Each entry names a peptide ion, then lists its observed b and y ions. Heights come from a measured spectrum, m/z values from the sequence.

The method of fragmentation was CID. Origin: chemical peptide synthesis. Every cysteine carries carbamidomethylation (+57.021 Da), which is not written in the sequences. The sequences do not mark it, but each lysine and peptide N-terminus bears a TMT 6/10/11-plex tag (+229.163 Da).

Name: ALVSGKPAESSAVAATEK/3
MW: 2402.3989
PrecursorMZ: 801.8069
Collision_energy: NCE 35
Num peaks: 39
301.21 17 b1
376.28 25 y1
414.29 24 b2
505.32 21 y2
507.84 61 b6(2+)
513.36 27 b3
556.37 3 b7(2+)
591.88 21 b8(2+)
600.39 13 b4
606.37 41 y3
656.41 60 b9(2+)
677.40 58 y4
695.37 2 y12(2+)
699.92 33 b10(2+)
743.44 54 b11(2+)
748.44 80 y5
778.96 68 b12(2+)
828.49 59 b13(2+)
847.51 30 y6
864.01 100 b14(2+)
874.00 7 y13(2+)
899.53 69 b15(2+)
902.51 20 y14(2+)
918.55 15 y7
946.03 55 y15(2+)
950.05 21 b16(2+)
995.56 48 y16(2+)
1005.58 30 y8
1014.67 36 b6
1052.11 42 y17(2+)
1092.61 27 y9
1182.76 1 b8
1221.65 7 y10
1292.69 1 y11
1311.80 2 b9
1389.74 32 y12
1398.84 1 b10
1556.90 1 b12
1655.97 1 b13

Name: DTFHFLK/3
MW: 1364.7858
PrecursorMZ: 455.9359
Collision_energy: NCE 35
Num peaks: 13
318.72 4 y3(2+)
345.20 6 b1
365.69 100 b4(2+)
376.28 29 y1
387.25 15 y4(2+)
439.22 23 b5(2+)
446.24 3 b2
489.36 73 y2
495.77 8 b6(2+)
511.31 4 y6(2+)
593.31 54 b3
636.43 52 y3
730.37 18 b4

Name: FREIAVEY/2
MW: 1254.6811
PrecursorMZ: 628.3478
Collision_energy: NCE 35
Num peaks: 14
182.08 1 y1
377.24 1 b1
388.24 4 b4(2+)
410.19 7 y3
423.76 16 b5(2+)
473.29 28 b6(2+)
533.34 2 b2
537.81 100 b7(2+)
662.38 3 b3
775.47 2 b4
846.50 11 b5
879.46 1 y7
945.57 16 b6
1074.61 7 b7

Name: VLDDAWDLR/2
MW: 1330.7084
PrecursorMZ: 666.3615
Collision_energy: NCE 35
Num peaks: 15
288.20 77 y2
329.24 8 b1
330.68 1 y5(2+)
403.23 1 y3
442.32 5 b2
557.35 32 b3
660.35 6 y5
672.38 36 b4
743.41 10 b5
775.37 22 y6
890.40 4 y7
929.49 5 b6
1003.48 9 y8
1044.52 100 b7
1157.60 4 b8

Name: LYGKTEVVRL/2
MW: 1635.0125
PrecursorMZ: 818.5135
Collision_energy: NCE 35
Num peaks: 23
288.20 2 y2
343.25 15 b1
387.27 2 y3
486.34 20 y4
506.32 10 b2
537.35 2 y7(2+)
563.34 2 b3
565.86 4 y8(2+)
575.85 17 b6(2+)
615.38 6 y5
625.38 16 b7(2+)
647.39 12 y9(2+)
674.92 22 b8(2+)
716.43 11 y6
752.97 100 b9(2+)
920.60 7 b4
1021.64 4 b5
1073.69 3 y7
1130.71 18 y8
1150.69 26 b6
1249.76 6 b7
1293.77 28 y9
1348.82 9 b8

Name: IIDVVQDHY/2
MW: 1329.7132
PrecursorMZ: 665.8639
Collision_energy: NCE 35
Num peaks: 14
319.14 24 y2
343.25 10 b1
434.17 10 y3
456.34 6 b2
562.23 32 y4
571.37 66 b3
575.33 92 b8(2+)
670.43 25 b4
760.36 33 y6
769.50 46 b5
875.39 4 y7
897.56 39 b6
988.47 9 y8
1012.59 100 b7